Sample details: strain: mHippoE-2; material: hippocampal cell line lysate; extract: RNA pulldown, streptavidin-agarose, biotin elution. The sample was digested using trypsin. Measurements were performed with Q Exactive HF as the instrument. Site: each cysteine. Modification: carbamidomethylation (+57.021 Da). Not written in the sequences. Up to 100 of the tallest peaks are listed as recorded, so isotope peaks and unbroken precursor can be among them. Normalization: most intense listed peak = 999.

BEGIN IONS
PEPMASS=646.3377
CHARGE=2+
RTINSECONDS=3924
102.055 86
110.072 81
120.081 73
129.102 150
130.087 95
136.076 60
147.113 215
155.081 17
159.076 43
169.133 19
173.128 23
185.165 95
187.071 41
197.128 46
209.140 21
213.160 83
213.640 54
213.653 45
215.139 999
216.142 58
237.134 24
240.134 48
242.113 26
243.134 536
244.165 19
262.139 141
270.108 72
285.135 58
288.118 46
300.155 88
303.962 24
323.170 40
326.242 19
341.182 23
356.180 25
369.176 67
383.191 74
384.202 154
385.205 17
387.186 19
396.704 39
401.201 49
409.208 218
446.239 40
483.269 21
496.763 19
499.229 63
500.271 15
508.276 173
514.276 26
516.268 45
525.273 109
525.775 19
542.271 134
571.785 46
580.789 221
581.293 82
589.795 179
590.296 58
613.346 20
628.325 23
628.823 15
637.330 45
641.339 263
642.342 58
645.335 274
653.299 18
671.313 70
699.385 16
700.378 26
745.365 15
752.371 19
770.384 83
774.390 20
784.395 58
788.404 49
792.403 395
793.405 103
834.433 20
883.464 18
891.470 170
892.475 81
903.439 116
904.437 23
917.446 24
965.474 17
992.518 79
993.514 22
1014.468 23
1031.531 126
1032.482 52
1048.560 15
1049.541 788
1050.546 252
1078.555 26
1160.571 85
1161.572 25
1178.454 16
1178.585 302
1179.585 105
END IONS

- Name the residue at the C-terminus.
  Residue: lysine (K).

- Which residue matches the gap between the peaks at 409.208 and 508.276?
  Spacing 99.068 -> valine (V), residue mass 99.068.

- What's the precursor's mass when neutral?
  Computed: 1290.661 Da. Method: (m/z − 1.00728) × 2.

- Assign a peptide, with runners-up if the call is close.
  #1 IEGTVFHVFDK: 99%

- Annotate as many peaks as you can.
  a2 215.139, y9 1049.541, b2 243.134, y6 792.403, y10 1178.585, y9 M+1 1050.546, y10-H2O 2+ 580.789, y3 409.208, y1 147.113, y10 2+ 589.795, y4 508.276, y7 891.470, internal-VFH 384.202, y1-H2O 129.102, y2 262.139, y9-H2O 1031.531, y9 2+ 525.273, y10 M+1 1179.585, y6 M+1 793.405, y1-NH3 130.087, b3 300.155, Imm-E 102.055, y10-H2O 1160.571, y10-H2O 2+ M+1 581.293, y7 M+1 892.475, Imm-H 110.072, y8 992.518, b4-H2O 383.191, Imm-F 120.081, internal-EGT-H2O 270.108, internal-HVFD 499.229, a2 M+1 216.142, internal-FH 285.135, y10 2+ M+1 590.296, b7 784.395, b4 401.201, internal-EGT 288.118, y9-H2O 2+ 516.268, precursor-H2O 2+ 637.330, internal-GT 159.076, internal-EG 187.071, y7 2+ 446.239, y5 2+ 323.170, y6 2+ 396.704, y10-H2O M+1 1161.572, internal-HV 237.134, y8 M+1 993.514, internal-VFHV 483.269, internal-HV-CO 209.140, y6-H2O 774.390, internal-EGTV 387.186, y8 2+ 496.763, y9 2+ M+1 525.775, b8 883.464, internal-VFH M+1 385.205, b5 500.271

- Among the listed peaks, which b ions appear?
  b2, b3, b4, b5, b7 and b8.

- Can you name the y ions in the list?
  y1, y2, y3, y4, y5, y6, y7, y8, y9 and y10.

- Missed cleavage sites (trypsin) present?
  Missed sites: 0.